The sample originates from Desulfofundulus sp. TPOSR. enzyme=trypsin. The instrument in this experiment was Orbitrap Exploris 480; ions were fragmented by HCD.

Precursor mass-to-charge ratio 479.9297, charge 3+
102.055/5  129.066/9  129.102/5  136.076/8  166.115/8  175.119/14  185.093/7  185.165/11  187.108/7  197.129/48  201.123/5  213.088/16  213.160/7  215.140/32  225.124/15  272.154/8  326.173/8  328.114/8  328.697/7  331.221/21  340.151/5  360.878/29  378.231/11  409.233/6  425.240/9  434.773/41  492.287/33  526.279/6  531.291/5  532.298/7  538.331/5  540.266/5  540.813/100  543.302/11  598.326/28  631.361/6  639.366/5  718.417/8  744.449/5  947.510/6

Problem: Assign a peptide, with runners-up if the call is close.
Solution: EIDPDLVIPDRR - 99%

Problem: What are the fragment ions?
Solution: 540.813 y9^2 | 434.773 y7^2 | 492.287 y8^2 | 215.140 a2 | 360.878 y9^3 | 598.326 y10^2 | 331.221 y2 | 213.088 int. DP | 225.124 b2-H2O | 175.119 y1 | 378.231 y6^2 | 185.165 int. LV-CO | 543.302 y4 | 425.240 int. PDLV | 326.173 int. IDP | 328.114 int. DPD | 272.154 y4^2 | 166.115 y2^2 | 532.298 y9-NH3^2 | 328.697 y5^2 | 213.160 int. LV | 185.093 int. DP-CO | 526.279 y4-NH3 | 102.055 a1 | 639.366 y5-NH3 | 340.151 b3-H2O